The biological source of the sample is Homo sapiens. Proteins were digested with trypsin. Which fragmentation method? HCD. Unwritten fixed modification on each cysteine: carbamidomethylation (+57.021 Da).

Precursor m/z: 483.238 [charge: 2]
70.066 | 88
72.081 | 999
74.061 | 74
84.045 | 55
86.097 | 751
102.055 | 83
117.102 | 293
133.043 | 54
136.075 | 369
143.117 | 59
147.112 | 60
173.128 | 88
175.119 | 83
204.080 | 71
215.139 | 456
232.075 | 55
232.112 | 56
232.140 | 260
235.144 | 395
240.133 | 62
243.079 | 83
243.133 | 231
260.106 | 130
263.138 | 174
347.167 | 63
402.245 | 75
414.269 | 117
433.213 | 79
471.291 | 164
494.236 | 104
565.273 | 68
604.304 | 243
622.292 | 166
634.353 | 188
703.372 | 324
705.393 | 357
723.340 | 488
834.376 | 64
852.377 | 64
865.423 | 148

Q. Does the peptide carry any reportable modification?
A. No.

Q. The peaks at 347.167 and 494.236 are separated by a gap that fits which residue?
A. With a residue mass of 147.068, phenylalanine (F) matches the gap of 147.069.

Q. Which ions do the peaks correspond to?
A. y1 175.119; y2 232.140; y3 347.167; y4 494.236; y5 565.273; y6 622.292; y7 723.340; y8 852.377; b2 243.133; y8-H2O 834.376; a2 215.139; immonium T 74.061; immonium E-H2O 84.045; immonium L/I 86.097; immonium E 102.055

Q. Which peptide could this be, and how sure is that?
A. LETGAFDGR - confident, 99%
Likely interfering peptide: VCAYGPGLK, charge 2, m/z 482.75; its peaks: y1 147.112; b2 260.106; y4 414.269; y5 471.291; y6 634.353; y7 705.393; y8 865.423